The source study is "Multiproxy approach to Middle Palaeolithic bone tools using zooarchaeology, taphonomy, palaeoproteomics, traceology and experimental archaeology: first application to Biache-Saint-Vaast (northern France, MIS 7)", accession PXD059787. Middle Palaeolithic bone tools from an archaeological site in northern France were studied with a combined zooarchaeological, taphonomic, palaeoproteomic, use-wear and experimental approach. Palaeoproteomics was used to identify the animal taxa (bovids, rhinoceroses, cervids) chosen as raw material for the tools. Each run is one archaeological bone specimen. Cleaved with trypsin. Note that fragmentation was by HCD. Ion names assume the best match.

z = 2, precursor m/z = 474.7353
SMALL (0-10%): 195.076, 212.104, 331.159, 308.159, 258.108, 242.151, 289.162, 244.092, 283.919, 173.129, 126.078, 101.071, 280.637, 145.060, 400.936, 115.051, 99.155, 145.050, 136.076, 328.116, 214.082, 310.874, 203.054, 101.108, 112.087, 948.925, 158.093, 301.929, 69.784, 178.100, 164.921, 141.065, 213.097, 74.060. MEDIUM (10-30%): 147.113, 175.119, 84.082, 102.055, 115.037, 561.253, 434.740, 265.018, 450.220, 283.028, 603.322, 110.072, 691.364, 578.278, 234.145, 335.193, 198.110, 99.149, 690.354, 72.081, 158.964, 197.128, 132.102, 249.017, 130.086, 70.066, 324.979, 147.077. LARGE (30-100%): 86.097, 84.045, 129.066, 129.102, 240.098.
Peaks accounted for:
y1 +K	147.11
y2 +S	234.15
y3 +T	335.19
y4 +D	450.22
y5 +Q	578.28
y6 +I	691.36
b2 +EQ	258.11
y1-H2O	129.10
y1-NH3	130.09
y5-NH3	561.25
y5-H2O^2	280.64
b2-H2O	240.10
a1	102.06
imm(T)	74.06
imm(E-H2O)	84.05
imm(K-NH3)	84.08
imm(L/I)	86.10
imm(Q)	101.07
imm(K)	101.11
Interpretation: EQIQDTSK, probability 99%
Modifications: none
Formula: C38H65N11O17
Mass error: +0.1 ppm
Intensity explained: 46%
Measured neutral mass: 947.456 Da
Order taken from the database: E1-Q2